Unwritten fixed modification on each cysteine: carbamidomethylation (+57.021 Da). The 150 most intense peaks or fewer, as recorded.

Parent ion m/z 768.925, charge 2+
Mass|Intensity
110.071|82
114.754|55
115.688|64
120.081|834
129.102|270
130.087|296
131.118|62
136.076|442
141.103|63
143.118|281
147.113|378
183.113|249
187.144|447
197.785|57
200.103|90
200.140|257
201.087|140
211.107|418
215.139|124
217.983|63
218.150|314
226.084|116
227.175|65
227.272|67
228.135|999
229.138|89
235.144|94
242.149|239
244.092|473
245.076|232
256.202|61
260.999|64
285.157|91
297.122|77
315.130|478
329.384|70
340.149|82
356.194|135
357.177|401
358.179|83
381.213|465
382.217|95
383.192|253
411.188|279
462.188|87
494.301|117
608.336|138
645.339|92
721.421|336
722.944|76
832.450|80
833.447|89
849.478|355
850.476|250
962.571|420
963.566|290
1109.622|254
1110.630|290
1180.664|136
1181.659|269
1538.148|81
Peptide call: INEAFLQLNIYAK (secure)
Monoisotopic mass: 1535.8348 Da | Intensity explained: 74% | Backbone bonds with an ion: 11 of 12 | Measured neutral mass: 1535.835 Da | Stretches of unproven order: I1-N2
Fragment assignments: imm. F at 120.081, y(1)-H2O at 129.102, y(1)-NH3 at 130.087, imm. Y at 136.076, y(1) at 147.113, a(2) at 200.140, int(EA) at 201.087, b(2)-NH3 at 211.107, y(2) at 218.150, int(NE-H2O) at 226.084, b(2) at 228.135, b(2) 13C at 229.138, int(LQ) at 242.149, int(NE) at 244.092, int(NEA) at 315.130, b(3)-NH3 at 340.149, int(QLN) at 356.194, b(3) at 357.177, b(3) 13C at 358.179, y(3) at 381.213, y(3) 13C at 382.217, b(4)-NH3 at 411.188, y(4) at 494.301, y(5) at 608.336, y(6) at 721.421, y(7)-NH3 at 832.450, y(7) at 849.478, y(7) 13C at 850.476, y(8) at 962.571, y(8) 13C at 963.566, y(9) at 1109.622, y(9) 13C at 1110.630, y(10) at 1180.664

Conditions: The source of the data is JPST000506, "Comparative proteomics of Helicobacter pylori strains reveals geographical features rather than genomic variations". The sample: organism: Helicobacter pylori. Protein cleavage by trypsin.